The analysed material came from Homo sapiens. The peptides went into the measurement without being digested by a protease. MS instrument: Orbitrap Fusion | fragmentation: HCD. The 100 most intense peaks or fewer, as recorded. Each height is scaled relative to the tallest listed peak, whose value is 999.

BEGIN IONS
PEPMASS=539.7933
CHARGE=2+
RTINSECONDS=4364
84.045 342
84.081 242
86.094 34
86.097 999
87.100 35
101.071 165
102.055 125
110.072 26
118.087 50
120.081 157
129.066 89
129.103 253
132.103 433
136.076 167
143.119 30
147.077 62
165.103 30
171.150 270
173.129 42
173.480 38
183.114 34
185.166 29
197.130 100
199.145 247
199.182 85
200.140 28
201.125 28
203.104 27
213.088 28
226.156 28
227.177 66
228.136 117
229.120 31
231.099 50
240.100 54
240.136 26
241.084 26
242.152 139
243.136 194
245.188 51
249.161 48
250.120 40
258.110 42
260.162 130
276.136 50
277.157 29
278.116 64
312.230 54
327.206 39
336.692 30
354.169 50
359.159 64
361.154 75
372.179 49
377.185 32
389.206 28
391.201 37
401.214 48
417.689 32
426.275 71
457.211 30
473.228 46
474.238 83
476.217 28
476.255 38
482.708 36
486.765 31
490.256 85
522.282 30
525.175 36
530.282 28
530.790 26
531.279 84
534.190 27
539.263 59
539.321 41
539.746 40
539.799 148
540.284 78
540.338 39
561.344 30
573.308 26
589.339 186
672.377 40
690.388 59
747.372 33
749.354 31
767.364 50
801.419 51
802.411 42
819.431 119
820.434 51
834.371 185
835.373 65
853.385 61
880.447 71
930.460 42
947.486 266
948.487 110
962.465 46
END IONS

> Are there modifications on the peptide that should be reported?
No, none.

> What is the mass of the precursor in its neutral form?
Take the m/z, subtract 1.00728, multiply what remains by 2, and you get 1077.572 Da.

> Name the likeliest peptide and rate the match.
VVINYTEQL [99%]

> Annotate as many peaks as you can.
E-H2O immonium at 84.045; L/I immonium at 86.097; L/I immonium M+1 at 87.100; Q immonium at 101.071; E immonium at 102.055; y1 at 132.103; Y immonium at 136.076; a2 at 171.150; b2 at 199.145; IN-CO internal at 200.140; TE-CO internal at 203.104; TE-H2O internal at 213.088; IN internal at 228.136; TE internal at 231.099; EQ-H2O internal at 240.100; y2-H2O at 242.152; y2-NH3 at 243.136; NY-CO internal at 250.120; EQ internal at 258.110; y2 at 260.162; NY internal at 278.116; b3 at 312.230; VIN internal at 327.206; TEQ internal at 359.159; y3-NH3 at 372.179; y3 at 389.206; INY internal at 391.201; b4 at 426.275; y4-NH3 at 473.228; y4 at 490.256; parent-H2O^2 at 530.790; parent-NH3^2 at 531.279; parent^2 at 539.799; a5 at 561.344; b5 at 589.339; b6-H2O at 672.377; b6 at 690.388; y6-H2O at 749.354; y6 at 767.364; b7-H2O at 801.419; b7-NH3 at 802.411; b7 at 819.431; b7 M+1 at 820.434; y7 at 880.447; b8-NH3 at 930.460; b8 at 947.486; b8 M+1 at 948.487

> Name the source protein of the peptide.
Mitogen-activated protein kinase kinase kinase 1 (MAP3K1, Q13233), residues 1345 to 1353.

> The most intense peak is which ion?
The signal at m/z 86.097 is annotated L/I immonium: the immonium ion of leucine or isoleucine.